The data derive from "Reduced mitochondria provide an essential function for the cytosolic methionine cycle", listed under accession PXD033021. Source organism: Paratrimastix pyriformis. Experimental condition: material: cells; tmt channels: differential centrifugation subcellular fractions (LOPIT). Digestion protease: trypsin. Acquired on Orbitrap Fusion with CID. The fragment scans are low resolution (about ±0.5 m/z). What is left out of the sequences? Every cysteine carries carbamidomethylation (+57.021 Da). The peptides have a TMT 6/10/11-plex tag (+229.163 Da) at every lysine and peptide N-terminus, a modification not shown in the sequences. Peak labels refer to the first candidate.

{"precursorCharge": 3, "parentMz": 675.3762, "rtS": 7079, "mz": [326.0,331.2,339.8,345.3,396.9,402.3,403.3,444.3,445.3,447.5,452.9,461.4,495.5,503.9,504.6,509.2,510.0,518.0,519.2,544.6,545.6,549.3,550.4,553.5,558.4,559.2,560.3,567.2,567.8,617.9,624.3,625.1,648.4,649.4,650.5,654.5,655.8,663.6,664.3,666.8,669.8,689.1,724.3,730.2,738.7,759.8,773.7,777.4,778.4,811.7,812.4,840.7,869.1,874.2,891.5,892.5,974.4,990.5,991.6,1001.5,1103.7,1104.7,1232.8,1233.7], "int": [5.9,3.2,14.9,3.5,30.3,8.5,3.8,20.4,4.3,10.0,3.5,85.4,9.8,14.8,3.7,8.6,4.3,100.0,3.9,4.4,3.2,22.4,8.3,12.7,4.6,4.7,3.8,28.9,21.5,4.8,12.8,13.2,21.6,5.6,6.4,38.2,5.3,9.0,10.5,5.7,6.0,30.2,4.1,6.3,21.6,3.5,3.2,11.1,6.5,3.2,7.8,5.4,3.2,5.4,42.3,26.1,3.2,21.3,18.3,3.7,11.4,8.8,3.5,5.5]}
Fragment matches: b1+ at 331.2, b4++ at 339.8, y3+ at 345.3, b5++ at 396.9, y4+ at 402.3, b2+ at 444.3, b2+ isotope at 445.3, b6++ at 461.4, b7++ at 518.0, y5+ at 549.3, y5+ isotope at 550.4, b8-H2O++ at 558.4, b8++ at 567.2, b9++ at 624.3, y6+ at 648.4, y6+ isotope at 649.4, b10++ at 689.1, b11++ at 738.7, y7+ at 777.4, y7+ isotope at 778.4, b13++ at 840.7, b14++ at 869.1, y8+ at 891.5, y8+ isotope at 892.5, y9+ at 990.5, y10+ at 1103.7, y10+ isotope at 1104.7, y11+ at 1232.8
Call: TLPHNELVNEVFGGLR
Est. probability: 99%
Competing matches: -
Mods: only the fixed ones
Elemental formula: C88[13C]4H147N24[15N]O26
Calculated mass: 2023.1054 Da
Bond coverage: 13 of 15
From protein: ABC transporter F family member 1 (PAPYR_3329, A0ABQ8UQK7)
Species: Paratrimastix pyriformis
Stretches of unproven order: P3-H4, L15-R16